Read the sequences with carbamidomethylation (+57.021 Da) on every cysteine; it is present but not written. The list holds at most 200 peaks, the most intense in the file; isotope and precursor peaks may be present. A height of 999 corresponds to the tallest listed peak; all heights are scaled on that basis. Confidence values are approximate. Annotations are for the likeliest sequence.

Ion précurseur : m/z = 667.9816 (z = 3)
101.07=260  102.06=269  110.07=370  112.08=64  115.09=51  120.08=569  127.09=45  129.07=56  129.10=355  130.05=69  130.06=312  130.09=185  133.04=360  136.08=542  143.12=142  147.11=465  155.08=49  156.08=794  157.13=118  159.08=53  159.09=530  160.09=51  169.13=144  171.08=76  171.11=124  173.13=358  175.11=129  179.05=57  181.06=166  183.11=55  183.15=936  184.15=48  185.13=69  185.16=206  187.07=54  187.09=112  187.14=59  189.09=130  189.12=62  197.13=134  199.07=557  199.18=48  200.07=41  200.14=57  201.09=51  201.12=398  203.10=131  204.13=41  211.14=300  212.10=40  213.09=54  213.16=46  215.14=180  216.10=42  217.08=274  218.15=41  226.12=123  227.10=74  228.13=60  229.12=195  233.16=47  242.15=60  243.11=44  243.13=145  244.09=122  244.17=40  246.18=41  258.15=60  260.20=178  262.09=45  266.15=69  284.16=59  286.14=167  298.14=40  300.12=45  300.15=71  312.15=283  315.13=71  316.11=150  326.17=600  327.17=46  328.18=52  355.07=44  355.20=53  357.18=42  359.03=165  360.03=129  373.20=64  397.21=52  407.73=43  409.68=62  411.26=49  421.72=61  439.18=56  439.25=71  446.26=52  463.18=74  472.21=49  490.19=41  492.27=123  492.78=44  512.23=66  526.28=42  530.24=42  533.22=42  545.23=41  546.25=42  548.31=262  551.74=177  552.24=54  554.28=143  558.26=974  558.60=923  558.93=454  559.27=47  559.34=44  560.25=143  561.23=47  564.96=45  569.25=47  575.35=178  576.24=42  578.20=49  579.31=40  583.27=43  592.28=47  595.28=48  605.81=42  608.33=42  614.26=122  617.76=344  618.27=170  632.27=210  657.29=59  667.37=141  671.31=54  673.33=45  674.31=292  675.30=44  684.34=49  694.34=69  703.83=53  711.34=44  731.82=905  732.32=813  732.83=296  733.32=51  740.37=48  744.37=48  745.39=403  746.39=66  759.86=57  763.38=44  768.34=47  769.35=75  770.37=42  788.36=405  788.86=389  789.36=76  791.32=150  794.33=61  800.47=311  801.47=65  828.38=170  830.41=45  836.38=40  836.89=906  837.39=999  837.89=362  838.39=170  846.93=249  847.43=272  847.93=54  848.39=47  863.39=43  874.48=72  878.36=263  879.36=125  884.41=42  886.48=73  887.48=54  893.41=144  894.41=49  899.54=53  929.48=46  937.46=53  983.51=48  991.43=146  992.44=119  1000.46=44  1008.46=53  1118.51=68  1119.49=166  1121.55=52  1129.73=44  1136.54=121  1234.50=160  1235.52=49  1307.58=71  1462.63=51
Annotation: y1 +H at 156.08; y2 +C at 316.11; y3 +F at 463.18; y4 +D at 578.20; y6 +GR at 791.32; y7 +S at 878.36; y8 +L at 991.43; y9 +Q at 1119.49; y9++ at 560.25; y10 +D at 1234.50; y10++ at 617.76; y11++ +I at 674.31; y12 +D at 1462.63; y12++ at 731.82; y13++ +I at 788.36; y14++ +P at 836.89; y14+++ at 558.26; b2 +ES at 217.08; y9-NH3++ at 551.74; y14-NH3++ at 828.38; y15-H2O++ at 884.41; b2-H2O at 199.07; b3-H2O at 312.15; a1 at 102.06; a2 at 189.09; int(LSG) at 258.15; int(PID) at 326.17; int(IDQ) at 357.18; int(SLPI) at 411.26; int(LPID) at 439.25; int(DIDQ) at 472.21; int(PIDID) at 554.28; imm Q at 101.07; imm H at 110.07; imm F at 120.08; imm C(cam) at 133.04; b2-H2O M+1 at 200.07; int(PID) M+1 at 327.17; y9-NH3++ M+1 at 552.24; y14+++ M+1 at 558.60; y14+++ M+2 at 558.93; y14+++ M+3 at 559.27; y10++ M+1 at 618.27; y12++ M+1 at 732.32; y12++ M+2 at 732.83; y12++ M+3 at 733.32; y13++ M+1 at 788.86; y14++ M+1 at 837.39; y14++ M+2 at 837.89; y14++ M+3 at 838.39; y7 M+1 at 879.36; y8 M+1 at 992.44; y10 M+1 at 1235.52
Possible identities:
  ESLPIDIDQLSGRDFCH (0.99)
Calculated mass: 2000.9262 Da
Precursor error: -1.6 ppm
Matched intensity: 50%
Cleavages seen: 14 of 16
Organism: Homo sapiens
Measured neutral mass: 2000.923 Da

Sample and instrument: The sample comes from Homo sapiens. Recorded for this sample: material: colorectal tissue, microdissected cells (FFPE); clinical group: normal mucosa. Fragmentation = HCD.